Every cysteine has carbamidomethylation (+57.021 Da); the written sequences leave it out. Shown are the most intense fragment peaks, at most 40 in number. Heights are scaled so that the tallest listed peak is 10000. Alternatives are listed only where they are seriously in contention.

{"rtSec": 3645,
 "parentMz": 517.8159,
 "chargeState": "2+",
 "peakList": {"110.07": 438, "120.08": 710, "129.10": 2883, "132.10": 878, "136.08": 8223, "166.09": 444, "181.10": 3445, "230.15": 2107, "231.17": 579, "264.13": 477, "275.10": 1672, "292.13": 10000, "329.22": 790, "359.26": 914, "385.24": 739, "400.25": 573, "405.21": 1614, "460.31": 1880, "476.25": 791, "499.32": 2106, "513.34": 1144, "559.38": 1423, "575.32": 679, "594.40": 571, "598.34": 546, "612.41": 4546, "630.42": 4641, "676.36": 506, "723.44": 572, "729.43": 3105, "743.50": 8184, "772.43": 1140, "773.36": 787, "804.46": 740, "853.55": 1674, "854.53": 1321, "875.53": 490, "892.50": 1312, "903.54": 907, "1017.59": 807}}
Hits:
1) YQIAVTKVL, 0.99
PTMs: none; Molecular formula: C49H83N11O13; Error: +0.1 ppm; Share of listed intensity explained: 72%; Backbone bonds with an ion: 7 of 8; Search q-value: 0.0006; Source protein: Structural maintenance of chromosomes protein 1A (SMC1A, Q14683)
Fragment assignments: 292.13: b_2; 136.08: Imm-Y; 743.50: y_7; 630.42: y_6; 612.41: y_6-H2O; 230.15: internal TK; 460.31: y_4; 853.55: y_8-H2O; 275.10: b_2-NH3; 405.21: b_3; 559.38: y_5; 854.53: y_8-NH3; 359.26: y_3; 132.10: y_1; 476.25: b_4; 329.22: internal VTK; 804.46: b_7; 385.24: internal IAVT; 575.32: b_5; 231.17: y_2; 400.25: internal AVTK; 676.36: b_6; 264.13: a_2

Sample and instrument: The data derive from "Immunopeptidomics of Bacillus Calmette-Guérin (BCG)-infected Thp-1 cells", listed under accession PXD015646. Sample conditions: organism: Homo sapiens infected with Mycobacterium bovis BCG; strain: THP-1; material: macrophage-like cells (PMA-differentiated); treatment: infection with BCG-GFP; extract: HLA class I-bound peptides (W6/32 immunoprecipitation); fraction: pooled even HPLC fractions. No enzymatic digestion preceded the measurement of these peptides. The mass spectrometer was Orbitrap Fusion Lumos.